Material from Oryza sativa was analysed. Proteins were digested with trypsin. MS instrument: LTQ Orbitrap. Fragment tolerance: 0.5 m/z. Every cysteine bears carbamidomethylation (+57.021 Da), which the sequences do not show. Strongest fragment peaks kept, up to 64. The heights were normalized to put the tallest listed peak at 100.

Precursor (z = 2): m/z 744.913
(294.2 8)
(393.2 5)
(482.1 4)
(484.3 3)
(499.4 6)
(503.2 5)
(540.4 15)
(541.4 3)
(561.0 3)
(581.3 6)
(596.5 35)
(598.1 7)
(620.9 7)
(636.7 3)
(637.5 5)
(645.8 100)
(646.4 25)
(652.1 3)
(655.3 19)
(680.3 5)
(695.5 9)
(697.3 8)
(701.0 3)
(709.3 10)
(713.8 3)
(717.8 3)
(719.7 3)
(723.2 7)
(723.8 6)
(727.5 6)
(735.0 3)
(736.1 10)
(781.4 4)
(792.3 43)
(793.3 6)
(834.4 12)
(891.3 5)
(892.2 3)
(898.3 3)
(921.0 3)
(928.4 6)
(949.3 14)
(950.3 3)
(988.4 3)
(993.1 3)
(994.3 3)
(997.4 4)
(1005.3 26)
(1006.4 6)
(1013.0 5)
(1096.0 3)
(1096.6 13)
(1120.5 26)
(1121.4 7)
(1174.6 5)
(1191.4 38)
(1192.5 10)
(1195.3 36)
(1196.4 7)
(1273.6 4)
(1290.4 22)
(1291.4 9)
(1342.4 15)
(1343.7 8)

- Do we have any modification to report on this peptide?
  Negative.

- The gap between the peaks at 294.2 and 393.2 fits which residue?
  gap=99.0; residue=valine (V); residue mass=99.1

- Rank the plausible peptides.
  VVVADNVHDFVFK [0.99]

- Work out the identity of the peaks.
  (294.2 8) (y2)
(393.2 5) (y3)
(482.1 4) (none)
(484.3 3) (b5)
(499.4 6) (none)
(503.2 5) (y8^2)
(540.4 15) (y4)
(541.4 3) (y4 iso1)
(561.0 3) (none)
(581.3 6) (b6-NH3)
(596.5 35) (y10^2)
(598.1 7) (b6)
(620.9 7) (none)
(636.7 3) (none)
(637.5 5) (none)
(645.8 100) (y11^2)
(646.4 25) (none)
(652.1 3) (none)
(655.3 19) (y5)
(680.3 5) (b7-NH3)
(695.5 9) (y12^2)
(697.3 8) (b7)
(701.0 3) (none)
(709.3 10) (none)
(713.8 3) (none)
(717.8 3) (none)
(719.7 3) (none)
(723.2 7) (none)
(723.8 6) (none)
(727.5 6) (none)
(735.0 3) (none)
(736.1 10) (p-H2O^2)
(781.4 4) (none)
(792.3 43) (y6)
(793.3 6) (y6 iso1)
(834.4 12) (b8)
(891.3 5) (y7)
(892.2 3) (y7 iso1)
(898.3 3) (none)
(921.0 3) (none)
(928.4 6) (none)
(949.3 14) (b9)
(950.3 3) (b9 iso1)
(988.4 3) (y8-NH3)
(993.1 3) (none)
(994.3 3) (none)
(997.4 4) (none)
(1005.3 26) (y8)
(1006.4 6) (y8 iso1)
(1013.0 5) (none)
(1096.0 3) (none)
(1096.6 13) (b10)
(1120.5 26) (y9)
(1121.4 7) (y9 iso1)
(1174.6 5) (y10-NH3)
(1191.4 38) (y10)
(1192.5 10) (y10 iso1)
(1195.3 36) (b11)
(1196.4 7) (b11 iso1)
(1273.6 4) (y11-NH3)
(1290.4 22) (y11)
(1291.4 9) (y11 iso1)
(1342.4 15) (b12)
(1343.7 8) (none)

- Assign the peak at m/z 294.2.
  Ion: y2. m/z: 294.2. Corresponds to the last 2 residues (FK), charge 1+.

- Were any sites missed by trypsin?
  The peptide contains none.